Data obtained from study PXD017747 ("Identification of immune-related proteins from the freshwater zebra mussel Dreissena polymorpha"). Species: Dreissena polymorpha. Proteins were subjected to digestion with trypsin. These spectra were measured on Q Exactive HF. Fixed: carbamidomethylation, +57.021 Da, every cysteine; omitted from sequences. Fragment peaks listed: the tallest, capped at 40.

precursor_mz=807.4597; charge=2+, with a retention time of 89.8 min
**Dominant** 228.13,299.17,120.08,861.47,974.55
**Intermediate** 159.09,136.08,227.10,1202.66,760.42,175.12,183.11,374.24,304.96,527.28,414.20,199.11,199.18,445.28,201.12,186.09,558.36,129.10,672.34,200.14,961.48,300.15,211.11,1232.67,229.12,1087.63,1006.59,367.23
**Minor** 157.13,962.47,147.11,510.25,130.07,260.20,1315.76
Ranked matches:
#1 LNALDLITSDIANLK	0.99
Modifications: none
Elemental formula: C71H124N18O24
Precursor error: +0.8 ppm
Bond coverage: 12 of 14
Protein: Fibrinogen C-terminal domain-containing protein (DPMN_094346, A0A9D4L5V5)
Protein positions: 283-297
Protein's organism: Dreissena polymorpha
Measured neutral mass: 1612.905 Da
Stretches of unproven order: L1-N2, S9-D10
Peak annotations: {"y1-18": 129.10, "y1": 147.11, "int. NA": 186.09, "a2": 200.14, "int. LD-28": 201.12, "b2-17": 211.11, "b2": 228.13, "int. LD": 229.12, "y2": 260.20, "b3": 299.17, "int. ALD": 300.15, "y3": 374.24, "int. NALD": 414.20, "y4": 445.28, "b5-17": 510.25, "b5": 527.28, "y5": 558.36, "y7": 760.42, "y8": 861.47, "y9": 974.55, "y10": 1087.63, "y11": 1202.66}